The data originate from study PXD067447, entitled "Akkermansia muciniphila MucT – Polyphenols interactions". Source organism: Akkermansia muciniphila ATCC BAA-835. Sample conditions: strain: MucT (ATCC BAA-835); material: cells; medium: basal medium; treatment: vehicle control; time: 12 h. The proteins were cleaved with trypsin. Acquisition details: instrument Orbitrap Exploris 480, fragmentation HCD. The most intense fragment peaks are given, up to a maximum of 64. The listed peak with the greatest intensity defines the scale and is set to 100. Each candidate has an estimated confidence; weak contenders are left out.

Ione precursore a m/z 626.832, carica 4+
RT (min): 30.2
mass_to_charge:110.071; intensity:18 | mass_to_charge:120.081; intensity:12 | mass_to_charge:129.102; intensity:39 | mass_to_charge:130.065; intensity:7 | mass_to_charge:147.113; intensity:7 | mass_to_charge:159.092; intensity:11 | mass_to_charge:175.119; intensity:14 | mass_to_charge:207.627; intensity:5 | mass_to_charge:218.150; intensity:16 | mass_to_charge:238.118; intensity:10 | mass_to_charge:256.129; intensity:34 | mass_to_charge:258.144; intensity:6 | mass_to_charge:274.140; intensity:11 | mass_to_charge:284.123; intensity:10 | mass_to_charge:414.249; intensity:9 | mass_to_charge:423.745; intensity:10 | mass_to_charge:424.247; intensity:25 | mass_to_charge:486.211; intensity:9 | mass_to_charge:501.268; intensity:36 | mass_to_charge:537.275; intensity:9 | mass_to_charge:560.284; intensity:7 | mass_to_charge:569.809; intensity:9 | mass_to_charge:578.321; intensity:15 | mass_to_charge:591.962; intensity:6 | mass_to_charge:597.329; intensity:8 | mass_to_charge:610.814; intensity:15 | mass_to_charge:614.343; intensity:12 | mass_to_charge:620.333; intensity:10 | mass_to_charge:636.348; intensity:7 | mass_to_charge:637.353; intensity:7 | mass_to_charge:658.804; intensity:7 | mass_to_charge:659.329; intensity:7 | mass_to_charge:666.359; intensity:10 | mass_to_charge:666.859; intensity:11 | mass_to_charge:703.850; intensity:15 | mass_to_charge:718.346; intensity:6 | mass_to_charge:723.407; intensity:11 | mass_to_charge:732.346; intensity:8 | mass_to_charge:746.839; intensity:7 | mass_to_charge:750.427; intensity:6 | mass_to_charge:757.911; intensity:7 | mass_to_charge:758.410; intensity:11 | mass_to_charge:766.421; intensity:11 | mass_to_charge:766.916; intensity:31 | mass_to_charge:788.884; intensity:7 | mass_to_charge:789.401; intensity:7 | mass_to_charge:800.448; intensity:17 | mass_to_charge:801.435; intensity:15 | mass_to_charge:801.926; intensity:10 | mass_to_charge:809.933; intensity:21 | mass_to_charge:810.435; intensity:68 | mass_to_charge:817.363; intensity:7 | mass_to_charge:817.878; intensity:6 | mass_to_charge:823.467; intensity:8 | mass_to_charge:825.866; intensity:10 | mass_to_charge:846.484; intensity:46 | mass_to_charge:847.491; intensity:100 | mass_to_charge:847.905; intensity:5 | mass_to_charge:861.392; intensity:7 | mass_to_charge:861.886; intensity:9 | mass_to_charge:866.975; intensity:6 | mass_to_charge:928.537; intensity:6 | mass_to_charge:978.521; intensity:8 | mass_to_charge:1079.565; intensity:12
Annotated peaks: y1 +K = 147.113; y2 +A = 218.150; y5 +PAD = 501.268; y6 +I = 614.343; y8 +SV = 800.448; y9 +K = 928.537; y14²⁺ = 766.916; y15²⁺ +L = 823.467; b5 = 486.211; b12²⁺ = 658.804; b13²⁺ +F = 732.346; b14²⁺ +I = 788.884; y1-H2O = 129.102; y6-NH3 = 597.329; y14-H2O²⁺ = 757.911; y14-NH3²⁺ = 758.410; int(PAD) = 284.123; H immonium = 110.071; F immonium = 120.081
Best candidate: HGAGYKNMLQSEFIKSVIPADAK
Probability correct: 99%
Competing matches: none
Modified residues: none; Molecular formula: C112H178N30O33S; Matched intensity: 29%; Bonds covered: 11 of 22; Organism: Akkermansia muciniphila; Neutral mass: 2503.299 Da; Residues the ladder does not order: H1-Y5, K6-M8, Q10-E12, S16-V17, P19-D21